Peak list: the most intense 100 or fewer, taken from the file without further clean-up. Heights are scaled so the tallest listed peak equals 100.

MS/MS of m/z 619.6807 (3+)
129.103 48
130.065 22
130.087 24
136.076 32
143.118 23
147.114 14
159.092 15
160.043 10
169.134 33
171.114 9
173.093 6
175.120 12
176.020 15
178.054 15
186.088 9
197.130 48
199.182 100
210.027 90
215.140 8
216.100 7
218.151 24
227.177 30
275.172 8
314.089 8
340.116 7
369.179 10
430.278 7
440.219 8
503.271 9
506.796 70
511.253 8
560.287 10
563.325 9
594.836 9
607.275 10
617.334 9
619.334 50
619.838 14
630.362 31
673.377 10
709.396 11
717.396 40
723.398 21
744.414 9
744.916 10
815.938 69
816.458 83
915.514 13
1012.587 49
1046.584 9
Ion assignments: 199.18 is a2, 815.94 is y16(2+), 129.10 is y1-18, 227.18 is b2, 130.09 is y1-17, 218.15 is y2, 723.40 is y14(2+), 159.09 is imm. W, 147.11 is y1, 1046.58 is y10, 594.84 is y12(2+)
ID: LIGQWAAATLGDKAKDAK
Estimated confidence: 90%
Not ruled out: none found
PTMs: none | Share of listed intensity explained: 30% | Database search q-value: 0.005 | Neutral mass: 1856.020 Da

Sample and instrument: Protease used: trypsin. The instrument in this experiment was Q Exactive.